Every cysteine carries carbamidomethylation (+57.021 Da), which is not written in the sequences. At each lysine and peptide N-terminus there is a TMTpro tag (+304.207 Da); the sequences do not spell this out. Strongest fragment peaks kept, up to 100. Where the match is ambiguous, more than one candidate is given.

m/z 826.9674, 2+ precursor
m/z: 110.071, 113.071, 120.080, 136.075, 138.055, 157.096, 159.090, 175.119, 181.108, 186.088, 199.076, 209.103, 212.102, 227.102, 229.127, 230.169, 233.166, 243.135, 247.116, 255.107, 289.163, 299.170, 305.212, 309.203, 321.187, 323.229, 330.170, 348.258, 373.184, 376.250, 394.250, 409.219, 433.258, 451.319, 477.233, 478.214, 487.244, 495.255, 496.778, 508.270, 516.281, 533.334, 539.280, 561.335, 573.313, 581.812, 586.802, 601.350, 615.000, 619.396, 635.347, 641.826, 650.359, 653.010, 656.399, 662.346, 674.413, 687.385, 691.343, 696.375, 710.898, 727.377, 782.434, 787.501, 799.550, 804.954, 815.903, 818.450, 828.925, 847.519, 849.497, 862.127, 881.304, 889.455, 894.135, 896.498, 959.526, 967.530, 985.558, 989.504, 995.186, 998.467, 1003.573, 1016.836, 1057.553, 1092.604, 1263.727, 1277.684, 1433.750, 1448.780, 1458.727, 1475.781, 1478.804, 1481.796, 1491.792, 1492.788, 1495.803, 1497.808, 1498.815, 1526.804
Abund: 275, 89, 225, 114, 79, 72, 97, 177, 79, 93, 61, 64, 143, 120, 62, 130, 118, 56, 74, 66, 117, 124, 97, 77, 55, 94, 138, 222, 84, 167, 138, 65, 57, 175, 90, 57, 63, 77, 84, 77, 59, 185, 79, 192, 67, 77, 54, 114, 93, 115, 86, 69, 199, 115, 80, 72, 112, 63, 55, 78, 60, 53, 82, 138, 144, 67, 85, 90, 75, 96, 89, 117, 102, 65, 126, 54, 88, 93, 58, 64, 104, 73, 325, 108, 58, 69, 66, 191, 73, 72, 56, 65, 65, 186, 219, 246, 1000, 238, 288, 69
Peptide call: AGQLLSELFTNR (90%) or AGQLISELFTNR (10%)
These differ only by I and L, which have the same mass.
PTMs: only the fixed ones
Chemical formula: C67[13C]7H122N18[15N]2O22
Error: -0.9 ppm
Stretches of unproven order: G2-Q3, S6-E7, L8-F9
Peak identities for the first candidate:
* 120.080 = imm(F)
* 175.119 = y1
* 289.163 = y2
* 299.170 = GQL internal
* 305.212 = tag ion
* 348.258 = a1
* 373.184 = y3-NH3
* 376.250 = b1
* 477.233 = SELF internal
* 533.334 = a3
* 561.335 = b3
* 650.359 = y5
* 656.399 = b4-H2O
* 674.413 = b4
* 787.501 = b5
* 818.450 = p-NH3++
* 985.558 = b7-H2O
* 1003.573 = b7
* 1092.604 = y9
* 1263.727 = b9
* 1277.684 = y11
* 1478.804 = b11

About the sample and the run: Source organism: Homo sapiens. Conditions of this sample: run type: fraction series; material: spinal cord tissue; extract: high-pH reversed-phase peptide fraction; fraction: 23. The protein sample was treated with trypsin for digestion. Spectra from Orbitrap Astral, fragmentation method HCD.